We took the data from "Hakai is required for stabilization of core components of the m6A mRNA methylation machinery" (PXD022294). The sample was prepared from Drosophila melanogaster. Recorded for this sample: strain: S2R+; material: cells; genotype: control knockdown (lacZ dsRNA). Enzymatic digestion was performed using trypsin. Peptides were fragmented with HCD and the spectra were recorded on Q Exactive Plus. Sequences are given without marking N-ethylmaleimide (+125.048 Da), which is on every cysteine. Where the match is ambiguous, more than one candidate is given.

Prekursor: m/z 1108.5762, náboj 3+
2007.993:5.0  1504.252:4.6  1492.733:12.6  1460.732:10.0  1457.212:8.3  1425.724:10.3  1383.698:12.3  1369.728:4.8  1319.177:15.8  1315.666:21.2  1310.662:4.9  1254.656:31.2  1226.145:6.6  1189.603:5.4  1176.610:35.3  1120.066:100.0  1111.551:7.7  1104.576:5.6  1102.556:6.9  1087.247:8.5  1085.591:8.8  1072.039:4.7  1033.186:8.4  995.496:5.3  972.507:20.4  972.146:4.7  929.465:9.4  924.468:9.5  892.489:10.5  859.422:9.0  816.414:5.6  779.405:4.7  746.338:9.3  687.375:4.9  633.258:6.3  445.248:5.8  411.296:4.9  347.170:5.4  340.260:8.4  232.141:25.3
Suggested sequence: ILIAM(+15.99)EEGVIPGNLHYNKPNPDLYGLVDGR 99%
Modifications: oxidation on M5; Formula: C149H235N39O45S; Share of listed intensity explained: 84%; Backbone bonds with an ion: 16 of 29; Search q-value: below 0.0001
Peak annotations: y20^2 (1120.066), y21^2 (1176.610), y23^2 (1254.656), y2 (232.141), y12 (1315.666), b9 (972.507), y24^2 (1319.177), y27^2 (1492.733), y25^2 (1383.698), y8 (892.489), y27-64^2 (1460.732), y16^2 (929.465), b10 (1085.591), parent-64^3 (1087.247), y28^3 (1033.186), b3 (340.260), y26^2 (1457.212), y20-17^2 (1111.551), y22^2 (1226.145), internal LIAM(+15.99) (445.248), y10 (1104.576), b7 (816.414), y3 (347.170), y27^3 (995.496), b6 (687.375), b4 (411.296), y24-17^2 (1310.662), y7 (779.405)